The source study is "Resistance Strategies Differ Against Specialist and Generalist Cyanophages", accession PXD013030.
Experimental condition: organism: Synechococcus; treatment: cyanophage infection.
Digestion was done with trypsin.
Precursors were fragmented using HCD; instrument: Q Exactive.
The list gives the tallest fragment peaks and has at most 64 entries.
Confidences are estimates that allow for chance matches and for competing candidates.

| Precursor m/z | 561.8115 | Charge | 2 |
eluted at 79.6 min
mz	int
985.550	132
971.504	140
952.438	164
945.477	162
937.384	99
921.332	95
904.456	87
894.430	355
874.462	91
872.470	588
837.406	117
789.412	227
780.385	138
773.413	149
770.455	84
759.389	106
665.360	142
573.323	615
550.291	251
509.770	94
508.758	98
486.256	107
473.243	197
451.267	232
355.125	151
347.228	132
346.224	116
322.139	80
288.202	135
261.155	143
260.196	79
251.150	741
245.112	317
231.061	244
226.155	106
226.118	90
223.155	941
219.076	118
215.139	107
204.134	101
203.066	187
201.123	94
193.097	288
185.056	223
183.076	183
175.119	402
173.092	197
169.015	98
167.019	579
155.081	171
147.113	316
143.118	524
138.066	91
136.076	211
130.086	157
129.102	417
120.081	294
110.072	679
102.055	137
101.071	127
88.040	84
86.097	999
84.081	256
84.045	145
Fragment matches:
mz,ion
84.045,imm E-H2O
84.081,imm K-NH3
86.097,imm L/I
88.040,imm D
102.055,imm E
110.072,imm H
129.102,y1-H2O
130.086,y1-NH3
147.113,y1
223.155,a2
251.150,b2
260.196,y2
346.224,b3-H2O
347.228,y3
573.323,y5
759.389,y7
872.470,y8
985.550,y9
Peptide call: HILADPESIK - confident
PTMs: none; Chemical formula: C50H83N13O16; Calculated mass: 1121.6081 Da; Explained intensity: 44%; Bond coverage: 7 of 9; Measured neutral mass: 1121.608 Da
Likely co-fragmented peptide: DDGGDDVYIR/2 at m/z 562.75, with y1 175.119, b2 231.061, y2 288.202, y3 451.267, y5 665.360, y6 780.385, y7 837.406, y8 894.430